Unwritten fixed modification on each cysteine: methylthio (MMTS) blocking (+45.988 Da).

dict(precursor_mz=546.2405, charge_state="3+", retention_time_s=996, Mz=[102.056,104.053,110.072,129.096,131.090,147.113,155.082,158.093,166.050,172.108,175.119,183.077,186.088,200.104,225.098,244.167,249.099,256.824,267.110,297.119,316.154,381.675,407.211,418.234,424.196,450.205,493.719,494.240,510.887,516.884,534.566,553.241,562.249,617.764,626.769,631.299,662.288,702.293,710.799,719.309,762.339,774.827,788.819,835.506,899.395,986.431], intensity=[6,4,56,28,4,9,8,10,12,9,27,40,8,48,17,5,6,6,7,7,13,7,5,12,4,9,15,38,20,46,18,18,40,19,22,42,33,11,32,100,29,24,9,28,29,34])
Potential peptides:
1) AQNAEHSHMHSMTR, probability 0.99
Intensity explained: 77% | Bond coverage: 11 of 13 | Neutral mass: 1635.700 Da | Order not fixed by the main ion series: A1-Q2, M12-T13
Fragment assignments:
175.12 y1
407.21 y3
494.24 y4
631.30 y5
316.15 y5 2+
762.34 y6
381.68 y6 2+
899.40 y7
450.21 y7 2+
986.43 y8
493.72 y8 2+
562.25 y9 2+
626.77 y10 2+
662.29 y11 2+
719.31 y12 2+
200.10 b2
158.09 y1-NH3
553.24 y9-H2O 2+
617.76 y10-H2O 2+
710.80 y12-NH3 2+
774.83 y13-NH3 2+
183.08 b2-NH3
297.12 b3-NH3
172.11 a2
186.09 NA internal
225.10 HS internal
249.10 EH-H2O internal
267.11 EH internal
102.06 Imm-E
104.05 Imm-M
110.07 Imm-H

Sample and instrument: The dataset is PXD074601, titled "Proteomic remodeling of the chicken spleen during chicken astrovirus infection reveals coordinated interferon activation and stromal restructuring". The sample is from Gallus gallus. Conditions of this sample: strain: specific-pathogen-free White Leghorn; material: spleen; time: 4 days post-infection. Proteins were subjected to digestion with trypsin. Spectra were acquired on Q Exactive.